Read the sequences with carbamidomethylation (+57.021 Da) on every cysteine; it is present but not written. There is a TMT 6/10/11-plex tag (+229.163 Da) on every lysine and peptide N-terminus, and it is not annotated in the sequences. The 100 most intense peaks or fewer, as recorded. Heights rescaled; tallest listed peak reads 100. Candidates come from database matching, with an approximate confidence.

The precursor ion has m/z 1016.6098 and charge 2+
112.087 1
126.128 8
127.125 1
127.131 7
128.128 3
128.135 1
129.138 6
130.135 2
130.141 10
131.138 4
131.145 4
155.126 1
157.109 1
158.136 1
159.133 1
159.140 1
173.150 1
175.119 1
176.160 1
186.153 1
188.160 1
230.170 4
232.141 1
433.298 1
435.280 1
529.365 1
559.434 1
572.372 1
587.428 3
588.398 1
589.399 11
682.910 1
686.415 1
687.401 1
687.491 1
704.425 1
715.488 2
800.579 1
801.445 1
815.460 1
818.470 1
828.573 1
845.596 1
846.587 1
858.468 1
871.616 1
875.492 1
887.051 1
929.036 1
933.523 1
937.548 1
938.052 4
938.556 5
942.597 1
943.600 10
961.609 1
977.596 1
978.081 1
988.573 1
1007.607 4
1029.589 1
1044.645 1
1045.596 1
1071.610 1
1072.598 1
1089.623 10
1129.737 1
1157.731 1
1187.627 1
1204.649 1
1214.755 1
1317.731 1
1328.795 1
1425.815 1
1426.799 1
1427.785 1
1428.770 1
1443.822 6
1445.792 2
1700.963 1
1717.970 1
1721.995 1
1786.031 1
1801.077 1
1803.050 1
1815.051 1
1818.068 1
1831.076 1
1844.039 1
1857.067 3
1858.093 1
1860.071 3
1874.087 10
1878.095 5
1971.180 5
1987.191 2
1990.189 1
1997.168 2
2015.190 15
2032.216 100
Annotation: y1 at 175.119; y2 at 232.141; y3 at 589.399; y4 at 704.425; y5 at 818.470; y6 at 875.492; y7 at 988.573; y8 at 1089.623; y9 at 1204.649; y10 at 1317.731; y11 at 1445.792; b1 at 587.428; b2 at 715.488; b3 at 828.573; b4 at 943.600; b5 at 1044.645; b6 at 1157.731; b7 at 1214.755; b8 at 1328.795; b9 at 1443.822; b10 at 1801.077; b11 at 1858.093; y1-H2O at 157.109; y3-NH3 at 572.372; y4-H2O at 686.415; y4-NH3 at 687.401; y5-NH3 at 801.445; y6-NH3 at 858.468; y8-H2O at 1071.610; y8-NH3 at 1072.598; y9-NH3 at 1187.627; y11-H2O at 1427.785; y11-NH3 at 1428.770; b9-H2O at 1425.815; b9-NH3 at 1426.799; a1 at 559.434; a2 at 687.491; a3 at 800.579; a6 at 1129.737; p-H2O++ at 1007.607; p at 2032.216; imm. R-NH3 at 112.087; intact tag at 230.170; reporter ion at 126.128; reporter ion at 127.125; reporter ion at 127.131; reporter ion at 128.128; reporter ion at 128.135; reporter ion at 129.138; reporter ion at 130.135; reporter ion at 130.141; reporter ion at 131.138; reporter ion at 131.145
Proposed sequence: KQLDTLGNDKGR - 0.99
Modifications: only the fixed ones | Formula: C79[13C]12H157N22[15N]3O26 | Monoisotopic mass: 2031.2045 Da | Share of listed intensity explained: 76% | Backbone bonds with an ion: 11 of 11 | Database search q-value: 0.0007

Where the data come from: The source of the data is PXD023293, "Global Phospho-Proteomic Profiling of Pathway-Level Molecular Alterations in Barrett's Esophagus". Organism of origin: Homo sapiens. Recorded for this sample: material: esophageal biopsy; multiplexed: Barrett's esophagus, paired adjacent normal and non-Barrett's control biopsies. Proteolysis: trypsin. The mass spectrometer was Q Exactive HF-X. Peaks come from MaxQuant's processed lists, in which most multiply charged fragments are given as 1+.